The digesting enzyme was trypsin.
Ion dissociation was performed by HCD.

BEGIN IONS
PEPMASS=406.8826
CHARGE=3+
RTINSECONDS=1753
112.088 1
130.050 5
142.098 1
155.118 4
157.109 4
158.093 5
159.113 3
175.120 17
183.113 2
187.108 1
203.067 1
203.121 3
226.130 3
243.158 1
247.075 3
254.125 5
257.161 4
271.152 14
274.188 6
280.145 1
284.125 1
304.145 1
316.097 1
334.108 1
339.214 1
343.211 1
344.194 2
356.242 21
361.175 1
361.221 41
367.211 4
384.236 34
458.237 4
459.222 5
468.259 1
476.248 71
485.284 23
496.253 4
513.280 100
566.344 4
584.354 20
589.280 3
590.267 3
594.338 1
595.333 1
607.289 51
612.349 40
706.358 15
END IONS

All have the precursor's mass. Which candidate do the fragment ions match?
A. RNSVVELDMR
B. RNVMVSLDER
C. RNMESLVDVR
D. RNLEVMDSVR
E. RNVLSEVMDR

D. How many b and y ions does each candidate match? 2 for A, 3 for B, 3 for C, 11 for D and 2 for E.

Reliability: 99%
Ion assignments: R-NH3 immonium (112.088), y1-H2O (157.109), y1-NH3 (158.093), SV-CO internal (159.113), y1 (175.120), SV internal (187.108), DS internal (203.067), a2 (243.158), MD internal (247.075), b2-NH3 (254.125), y2-NH3 (257.161), b2 (271.152), y2 (274.188), y5++ (304.145), MDS-H2O internal (316.097), MDS internal (334.108), y3-H2O (343.211), y3-NH3 (344.194), a3 (356.242), y3 (361.221), b3-NH3 (367.211), b3 (384.236), y4-H2O (458.237), y4-NH3 (459.222), y4 (476.248), a4 (485.284), b4-NH3 (496.253), b4 (513.280), a5 (584.354), y5-H2O (589.280), y5-NH3 (590.267), b5-H2O (594.338), y5 (607.289), b5 (612.349), y6 (706.358)